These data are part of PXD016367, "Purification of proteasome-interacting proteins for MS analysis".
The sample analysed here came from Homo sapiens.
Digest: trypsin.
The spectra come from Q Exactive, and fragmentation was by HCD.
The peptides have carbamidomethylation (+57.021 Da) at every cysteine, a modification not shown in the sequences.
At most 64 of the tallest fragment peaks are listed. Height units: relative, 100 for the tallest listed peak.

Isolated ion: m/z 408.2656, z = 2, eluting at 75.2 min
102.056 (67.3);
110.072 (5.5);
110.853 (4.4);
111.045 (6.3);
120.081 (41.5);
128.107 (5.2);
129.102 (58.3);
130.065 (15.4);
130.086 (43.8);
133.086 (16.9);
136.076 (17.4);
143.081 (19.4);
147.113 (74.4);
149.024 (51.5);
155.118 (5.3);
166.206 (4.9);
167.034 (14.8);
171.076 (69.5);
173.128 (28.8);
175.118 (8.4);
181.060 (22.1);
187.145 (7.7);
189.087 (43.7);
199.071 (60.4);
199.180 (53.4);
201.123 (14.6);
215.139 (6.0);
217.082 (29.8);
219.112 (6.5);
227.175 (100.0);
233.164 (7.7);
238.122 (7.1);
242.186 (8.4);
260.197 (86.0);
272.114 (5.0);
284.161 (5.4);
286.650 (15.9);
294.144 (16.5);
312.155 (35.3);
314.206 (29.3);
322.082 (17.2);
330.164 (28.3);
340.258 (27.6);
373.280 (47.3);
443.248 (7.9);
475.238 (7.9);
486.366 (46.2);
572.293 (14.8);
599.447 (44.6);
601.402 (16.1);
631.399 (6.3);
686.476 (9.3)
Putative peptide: (+42.01)-SSLIILK, 0.90
PTMs: acetylation on the N-terminus | Elemental formula: C38H70N8O11 | Calculated monoisotopic mass: 814.5164 Da | Mass error: +0.3 ppm | Matched intensity: 68% | Backbone bonds with an ion: 6 of 6 | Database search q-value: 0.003 | Order not shown by the fragments: none
Fragment matches: y1 +K at 147.113 | y2 +L at 260.197 | y3 +I at 373.280 | y4 +I at 486.366 | y5 +L at 599.447 | y6 +S at 686.476 | b2 +(+42.01)-SS at 217.082 | b3 +L at 330.164 | b4 +I at 443.248 | y1-H2O at 129.102 | y1-NH3 at 130.086 | y2-H2O at 242.186 | b2-H2O at 199.071 | b3-H2O at 312.155 | a1 at 102.056 | a2 at 189.087 | int SL-CO at 173.128 | int LI-CO at 199.180 | int SL at 201.123 | int LI at 227.175 | int SLI at 314.206 | int LII at 340.258